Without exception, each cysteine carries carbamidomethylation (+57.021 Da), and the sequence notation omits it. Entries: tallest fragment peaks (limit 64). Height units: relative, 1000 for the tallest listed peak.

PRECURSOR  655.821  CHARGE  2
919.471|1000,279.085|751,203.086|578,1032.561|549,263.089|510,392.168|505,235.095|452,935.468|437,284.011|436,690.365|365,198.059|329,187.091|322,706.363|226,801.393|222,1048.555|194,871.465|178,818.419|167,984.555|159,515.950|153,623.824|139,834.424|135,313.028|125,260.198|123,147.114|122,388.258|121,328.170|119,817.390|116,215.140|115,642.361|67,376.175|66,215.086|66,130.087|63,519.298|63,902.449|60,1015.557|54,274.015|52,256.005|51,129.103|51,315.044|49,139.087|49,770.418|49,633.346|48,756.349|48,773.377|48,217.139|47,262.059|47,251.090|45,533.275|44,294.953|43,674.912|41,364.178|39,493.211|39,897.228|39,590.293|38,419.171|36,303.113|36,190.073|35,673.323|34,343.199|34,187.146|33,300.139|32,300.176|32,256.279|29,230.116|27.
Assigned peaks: y1 = 147.114, y2 = 260.198, y3 = 388.258, y4 = 519.298, y5 = 633.346, y6 = 690.365, y7 = 818.419, y8 = 919.471, y9 = 1032.561, y10^2 = 590.293, b2 = 279.085, b3 = 392.168, b4 = 493.211, y1-H2O = 129.103, y1-NH3 = 130.087, y7-NH3 = 801.393, y8-NH3 = 902.449, b2-CH4SO = 215.086, b3-CH4SO = 328.170, a2 = 251.090, a3 = 364.178, precursor-CH4SO^2 = 623.824, internal-IT-CO = 187.146, internal-IT = 215.140, internal-TQ = 230.116, internal-GNM = 303.113, internal-ITQ = 343.199
Suggested sequence: MM[Oxidation]ITQGNMQLK
Match probability: 75%
Alternatives: M[Oxidation]MITQGNMQLK - 20%
The fragments leave the site open.
Protein match: LYR motif-containing protein 2 (LYRM2, Q9NU23) | Residues: 67-77 | Observed mass: 1309.627 Da

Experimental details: Sample organism: Homo sapiens. Cleaved with trypsin. The spectra were recorded with HCD fragmentation.